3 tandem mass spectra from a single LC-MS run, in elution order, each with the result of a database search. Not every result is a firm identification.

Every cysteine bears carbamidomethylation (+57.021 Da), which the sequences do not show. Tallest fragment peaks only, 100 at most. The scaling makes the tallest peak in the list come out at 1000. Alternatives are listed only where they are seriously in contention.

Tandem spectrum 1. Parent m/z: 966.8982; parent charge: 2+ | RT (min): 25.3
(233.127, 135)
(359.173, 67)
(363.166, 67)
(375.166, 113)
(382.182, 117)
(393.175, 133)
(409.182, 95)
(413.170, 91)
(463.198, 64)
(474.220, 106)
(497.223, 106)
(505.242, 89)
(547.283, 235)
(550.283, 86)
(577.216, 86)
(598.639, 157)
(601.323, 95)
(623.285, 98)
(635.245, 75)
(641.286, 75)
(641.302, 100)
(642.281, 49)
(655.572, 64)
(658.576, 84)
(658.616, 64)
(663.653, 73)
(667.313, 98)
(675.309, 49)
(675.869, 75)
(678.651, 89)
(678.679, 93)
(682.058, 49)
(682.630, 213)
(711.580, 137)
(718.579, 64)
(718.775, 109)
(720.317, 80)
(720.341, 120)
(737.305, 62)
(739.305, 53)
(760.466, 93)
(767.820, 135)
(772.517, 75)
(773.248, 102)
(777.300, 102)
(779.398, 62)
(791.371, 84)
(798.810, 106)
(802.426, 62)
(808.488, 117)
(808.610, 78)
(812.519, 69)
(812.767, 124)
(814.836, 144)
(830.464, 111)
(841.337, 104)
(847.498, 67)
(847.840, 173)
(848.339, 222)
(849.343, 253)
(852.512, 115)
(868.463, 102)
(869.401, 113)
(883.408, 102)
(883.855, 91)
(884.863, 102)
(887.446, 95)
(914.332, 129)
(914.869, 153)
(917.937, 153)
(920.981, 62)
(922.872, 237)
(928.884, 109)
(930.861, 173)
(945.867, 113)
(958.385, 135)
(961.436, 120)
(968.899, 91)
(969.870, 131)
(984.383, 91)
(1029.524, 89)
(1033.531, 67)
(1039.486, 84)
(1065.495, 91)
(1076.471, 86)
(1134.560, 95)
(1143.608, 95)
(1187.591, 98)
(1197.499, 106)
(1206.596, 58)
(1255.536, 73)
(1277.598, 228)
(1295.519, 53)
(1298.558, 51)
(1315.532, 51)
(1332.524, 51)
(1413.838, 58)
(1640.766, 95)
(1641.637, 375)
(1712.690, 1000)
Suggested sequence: AYFSATSAHTCTGDGNAMA
P(correct): 45%
Peak identities: 463.20: y5, 635.25: y7, 382.18: b3, 641.29: b6, 1197.50: b11, 1298.56: b12, 1641.64: b16, 1712.69: b17, 841.34: y17-NH3++, 922.87: y18-NH3++, 623.29: b6-H2O, 847.84: b17-H2O++, 848.34: b17-NH3++, 958.39: prec-NH3++

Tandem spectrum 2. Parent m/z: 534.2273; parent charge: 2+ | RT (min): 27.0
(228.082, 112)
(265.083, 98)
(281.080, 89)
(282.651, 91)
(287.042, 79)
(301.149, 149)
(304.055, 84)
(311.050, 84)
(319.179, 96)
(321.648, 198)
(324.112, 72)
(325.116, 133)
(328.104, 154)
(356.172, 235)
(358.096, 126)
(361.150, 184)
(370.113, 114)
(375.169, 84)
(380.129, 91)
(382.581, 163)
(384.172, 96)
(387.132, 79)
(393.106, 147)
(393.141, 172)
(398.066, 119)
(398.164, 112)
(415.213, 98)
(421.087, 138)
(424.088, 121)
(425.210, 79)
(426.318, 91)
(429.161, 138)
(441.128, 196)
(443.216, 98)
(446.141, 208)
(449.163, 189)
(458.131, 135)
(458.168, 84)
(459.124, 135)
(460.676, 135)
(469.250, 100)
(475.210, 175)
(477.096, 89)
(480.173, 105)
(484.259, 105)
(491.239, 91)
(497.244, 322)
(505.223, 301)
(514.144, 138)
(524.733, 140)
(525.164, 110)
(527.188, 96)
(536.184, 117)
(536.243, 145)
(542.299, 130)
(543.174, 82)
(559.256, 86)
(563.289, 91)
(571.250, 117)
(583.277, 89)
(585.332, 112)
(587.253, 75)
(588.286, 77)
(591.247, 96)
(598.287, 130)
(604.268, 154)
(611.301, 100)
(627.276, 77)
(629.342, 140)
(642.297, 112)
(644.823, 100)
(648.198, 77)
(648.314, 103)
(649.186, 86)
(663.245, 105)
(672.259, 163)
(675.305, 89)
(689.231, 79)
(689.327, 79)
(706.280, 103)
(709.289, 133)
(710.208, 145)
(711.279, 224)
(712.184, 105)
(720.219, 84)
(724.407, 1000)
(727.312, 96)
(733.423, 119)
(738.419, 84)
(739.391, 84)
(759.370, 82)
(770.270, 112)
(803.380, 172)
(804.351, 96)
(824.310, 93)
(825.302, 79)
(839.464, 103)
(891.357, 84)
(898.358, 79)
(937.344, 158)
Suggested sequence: NM(ox)ITGAAQMD
P(correct): 30%
Peak identities: 265.08: y2, 393.14: y3, 375.17: b3, 604.27: b6, 675.31: b7, 803.38: b8, 587.25: b6-NH3

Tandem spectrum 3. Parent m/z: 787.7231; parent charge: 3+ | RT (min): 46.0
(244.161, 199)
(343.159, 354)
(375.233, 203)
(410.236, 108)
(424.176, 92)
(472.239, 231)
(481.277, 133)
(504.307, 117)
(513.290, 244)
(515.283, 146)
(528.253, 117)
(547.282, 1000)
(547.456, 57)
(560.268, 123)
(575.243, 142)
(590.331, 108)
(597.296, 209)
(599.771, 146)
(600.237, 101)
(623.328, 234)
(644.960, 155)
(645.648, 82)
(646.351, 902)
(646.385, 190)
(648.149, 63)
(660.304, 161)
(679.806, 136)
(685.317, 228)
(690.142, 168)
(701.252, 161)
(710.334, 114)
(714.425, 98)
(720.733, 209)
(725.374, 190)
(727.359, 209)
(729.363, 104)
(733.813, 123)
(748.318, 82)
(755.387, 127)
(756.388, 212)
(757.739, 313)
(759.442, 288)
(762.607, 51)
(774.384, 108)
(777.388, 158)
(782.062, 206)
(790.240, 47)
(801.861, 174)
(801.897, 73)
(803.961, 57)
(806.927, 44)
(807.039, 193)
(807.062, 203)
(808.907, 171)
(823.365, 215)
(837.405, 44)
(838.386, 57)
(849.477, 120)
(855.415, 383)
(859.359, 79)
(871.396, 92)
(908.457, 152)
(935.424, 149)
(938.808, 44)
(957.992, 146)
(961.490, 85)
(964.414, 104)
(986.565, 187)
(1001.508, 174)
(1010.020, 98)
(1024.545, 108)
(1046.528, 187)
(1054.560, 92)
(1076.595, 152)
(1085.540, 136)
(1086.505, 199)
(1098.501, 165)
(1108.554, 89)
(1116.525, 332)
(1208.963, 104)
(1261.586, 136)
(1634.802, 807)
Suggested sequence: LNDPSSIQGGFN(deam)SGNLLVGDISR
P(correct): 85%
Close rivals: LNDPSSIQGGFNSGN(deam)LLVGDISR (prob. 5%)
Precursor error: -5.6 ppm
Organism: Caulobacter vibrioides
Peak identities (first sequence): 375.23: y3, 547.28: y5, 646.35: y6, 759.44: y7, 986.57: y9, 623.33: y12++, 725.37: y14++, 1634.80: y16, 961.49: y19++, 1010.02: y20++, 343.16: b3, 727.36: b7, 855.42: b8, 1116.53: b11, 513.29: y10-H2O++, 808.91: y16-H2O++, 1001.51: y20-NH3++, 710.33: b7-NH3, 837.41: b8-H2O, 838.39: b8-NH3, 1098.50: b11-H2O, 782.06: prec-NH3+++

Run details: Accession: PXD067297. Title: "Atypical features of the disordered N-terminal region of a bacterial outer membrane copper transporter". The material is from Caulobacter vibrioides NA1000. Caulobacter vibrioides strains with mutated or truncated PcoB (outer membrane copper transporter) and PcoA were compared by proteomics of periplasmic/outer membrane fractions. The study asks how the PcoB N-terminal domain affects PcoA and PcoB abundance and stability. Conditions of this sample: strain: NA1000; medium: PYE. The protein sample was treated with trypsin for digestion. Instrument used: timsTOF Pro.